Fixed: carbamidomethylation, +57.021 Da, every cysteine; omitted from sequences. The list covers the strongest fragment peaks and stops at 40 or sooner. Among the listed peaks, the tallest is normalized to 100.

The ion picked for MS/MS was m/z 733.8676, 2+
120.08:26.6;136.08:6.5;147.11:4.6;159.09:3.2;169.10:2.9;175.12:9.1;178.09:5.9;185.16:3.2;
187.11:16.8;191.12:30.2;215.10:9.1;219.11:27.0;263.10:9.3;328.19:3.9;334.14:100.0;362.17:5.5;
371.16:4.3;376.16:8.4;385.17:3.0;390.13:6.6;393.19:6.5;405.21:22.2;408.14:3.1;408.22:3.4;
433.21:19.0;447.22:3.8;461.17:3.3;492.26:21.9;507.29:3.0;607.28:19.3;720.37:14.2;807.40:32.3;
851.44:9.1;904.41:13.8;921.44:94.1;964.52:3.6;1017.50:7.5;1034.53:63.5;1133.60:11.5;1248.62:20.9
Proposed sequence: AFDVINSLDVW[Dioxidation]R
Estimated confidence: 90%
Molecular formula: C66H99N17O21
Monoisotopic mass: 1465.7201 Da
Bond coverage: 10 of 11
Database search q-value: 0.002
Measured neutral mass: 1465.721 Da
Fragment matches:
- 120.08: immonium F
- 159.09: immonium W
- 175.12: y1
- 187.11: internal DV-CO
- 191.12: a2
- 215.10: internal DV
- 219.11: b2
- 263.10: internal FD
- 328.19: internal DVI
- 334.14: b3
- 362.17: internal FDV
- 376.16: y2-NH3
- 393.19: y2
- 405.21: a4
- 433.21: b4
- 492.26: y3
- 607.28: y4
- 720.37: y5
- 807.40: y6
- 904.41: y7-NH3
- 921.44: y7
- 1017.50: y8-NH3
- 1034.53: y8
- 1133.60: y9
- 1248.62: y10

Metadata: Biological source: Nicotiana benthamiana. Formaldehyde-fixed leaves; FANS then FAPS of CoilinA-GFP particles, ultracentrifugation; or TurboID biotin labelling with streptavidin enrichment. SDS-PAGE in-gel digestion, C18 StageTips; nanoLC-MS/MS on Exploris 480 (top20 HCD) or Q Exactive HF (top7). Recorded for this sample: material: leaf; extract: streptavidin-enriched biotinylated proteins; treatment: biotin labelling; method: Q Exactive HF, top7; pooled peak list. Cleaved with trypsin. Where isotope peaks gave a fragment's charge, it was converted to its singly charged m/z.